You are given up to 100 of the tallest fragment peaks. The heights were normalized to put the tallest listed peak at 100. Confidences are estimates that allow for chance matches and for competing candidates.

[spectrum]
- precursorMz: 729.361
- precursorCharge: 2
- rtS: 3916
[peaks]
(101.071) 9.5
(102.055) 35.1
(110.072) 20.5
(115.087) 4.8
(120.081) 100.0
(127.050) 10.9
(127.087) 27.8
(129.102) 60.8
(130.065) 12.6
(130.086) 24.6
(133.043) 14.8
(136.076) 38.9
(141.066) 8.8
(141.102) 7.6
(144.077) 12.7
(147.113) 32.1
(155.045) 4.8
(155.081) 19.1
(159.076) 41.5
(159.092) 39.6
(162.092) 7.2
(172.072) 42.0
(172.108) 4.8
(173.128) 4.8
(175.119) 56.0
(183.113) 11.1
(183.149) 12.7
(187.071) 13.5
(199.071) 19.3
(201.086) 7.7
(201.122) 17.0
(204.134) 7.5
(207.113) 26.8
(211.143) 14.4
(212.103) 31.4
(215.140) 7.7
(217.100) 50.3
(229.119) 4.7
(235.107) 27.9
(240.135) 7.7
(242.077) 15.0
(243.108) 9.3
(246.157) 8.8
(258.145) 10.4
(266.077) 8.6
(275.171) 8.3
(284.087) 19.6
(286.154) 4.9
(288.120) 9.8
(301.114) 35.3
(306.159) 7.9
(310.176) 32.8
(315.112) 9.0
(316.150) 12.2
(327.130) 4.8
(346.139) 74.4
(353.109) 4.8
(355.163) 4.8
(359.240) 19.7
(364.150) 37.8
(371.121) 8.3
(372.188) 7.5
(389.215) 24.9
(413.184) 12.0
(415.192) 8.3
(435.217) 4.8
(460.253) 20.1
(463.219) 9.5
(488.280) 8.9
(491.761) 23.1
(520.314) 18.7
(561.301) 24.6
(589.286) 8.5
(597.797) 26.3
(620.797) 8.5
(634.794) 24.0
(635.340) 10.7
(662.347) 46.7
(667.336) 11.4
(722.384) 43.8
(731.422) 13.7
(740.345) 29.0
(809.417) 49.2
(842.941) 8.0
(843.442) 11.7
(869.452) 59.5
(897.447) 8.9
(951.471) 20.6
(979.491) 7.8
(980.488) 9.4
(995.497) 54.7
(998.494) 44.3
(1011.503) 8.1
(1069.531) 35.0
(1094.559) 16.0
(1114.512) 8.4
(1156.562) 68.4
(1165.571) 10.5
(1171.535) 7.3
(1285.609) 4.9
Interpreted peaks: 101.07 -> immonium Q, 102.06 -> immonium E, 120.08 -> immonium F, 129.10 -> y1-H2O, 130.09 -> y1-NH3, 147.11 -> y1, 159.09 -> immonium W, 207.11 -> a2, 217.10 -> b2-H2O, 235.11 -> b2, 258.15 -> y2-NH3, 275.17 -> y2, 316.15 -> int(SEV), 346.14 -> b3-H2O, 364.15 -> b3, 372.19 -> y3-NH3, 389.22 -> y3, 415.19 -> int(TANQ), 460.25 -> y4, 463.22 -> b4, 561.30 -> y5, 662.35 -> y6, 809.42 -> y7, 995.50 -> y8, 1094.56 -> y9
Best hit: FSEVWFTTANQK
Match probability: 0.90
Formula: C68H96N16O20 | Share of listed intensity explained: 39% | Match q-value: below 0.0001 | From protein: Malectin domain-containing protein (DPMN_010685, A0A9D4N2H7) | Protein's organism: Dreissena polymorpha | Residues the ladder does not order: F1-S2

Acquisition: Sample organism: Dreissena polymorpha. Cleavage enzyme: trypsin. Measured on Q Exactive.